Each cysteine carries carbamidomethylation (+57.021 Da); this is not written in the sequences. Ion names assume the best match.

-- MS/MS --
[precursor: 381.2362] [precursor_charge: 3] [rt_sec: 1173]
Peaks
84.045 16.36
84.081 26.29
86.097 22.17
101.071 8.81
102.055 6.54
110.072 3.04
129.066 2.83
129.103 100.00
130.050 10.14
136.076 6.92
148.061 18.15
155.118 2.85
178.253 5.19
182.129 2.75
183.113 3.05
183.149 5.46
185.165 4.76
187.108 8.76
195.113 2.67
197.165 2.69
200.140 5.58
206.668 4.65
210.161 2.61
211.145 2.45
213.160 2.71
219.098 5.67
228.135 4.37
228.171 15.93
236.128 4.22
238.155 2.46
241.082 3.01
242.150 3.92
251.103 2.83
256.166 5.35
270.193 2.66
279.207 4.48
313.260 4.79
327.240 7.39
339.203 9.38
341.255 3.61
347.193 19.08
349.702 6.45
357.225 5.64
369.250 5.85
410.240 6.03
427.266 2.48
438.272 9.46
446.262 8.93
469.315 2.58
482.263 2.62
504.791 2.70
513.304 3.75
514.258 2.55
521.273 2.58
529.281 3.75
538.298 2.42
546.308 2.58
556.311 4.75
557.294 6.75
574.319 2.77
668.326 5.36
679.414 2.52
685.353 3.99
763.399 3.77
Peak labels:
148.061	y1 +E
219.098	y2 +A
347.193	y3 +K
446.262	y4 +V
574.319	y5 +Q
228.171	b2 +VK
327.240	b3 +V
130.050	y1-H2O
556.311	y5-H2O
557.294	y5-NH3
685.353	y6-NH3
513.304	y9-NH3 2+
210.161	b2-H2O
211.145	b2-NH3
155.118	b3-H2O 2+
679.414	b6-NH3
341.255	int. KVL
427.266	int. QVKA
469.315	int. KVLQ
84.045	immonium E-H2O
84.081	immonium K-NH3
86.097	immonium L/I
101.071	immonium Q
102.055	immonium E
Peptide candidates:
- VKVLQQVKAE [confident]
Mods: none
Monoisotopic mass: 1140.6867 Da
Error: +0.1 ppm
Bond coverage: 7 of 9
From protein: Myosin-10 (MYH10, P35580)
Position in protein: 1240-1249
Species: Homo sapiens
Measured neutral mass: 1140.687 Da
Stretches of unproven order: V1-K2, L4-Q5

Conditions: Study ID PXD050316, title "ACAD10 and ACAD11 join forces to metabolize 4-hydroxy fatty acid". The origin of the sample is Homo sapiens. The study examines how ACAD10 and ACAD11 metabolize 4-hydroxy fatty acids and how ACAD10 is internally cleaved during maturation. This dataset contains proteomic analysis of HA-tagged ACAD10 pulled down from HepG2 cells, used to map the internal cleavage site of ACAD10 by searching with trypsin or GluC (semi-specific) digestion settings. Conditions of this sample: material: cell lysate affinity pull-down; extract: anti-HA pull-down. enzyme=Glu-C. Fragmentation was carried out by HCD, with Orbitrap Fusion Lumos as the instrument.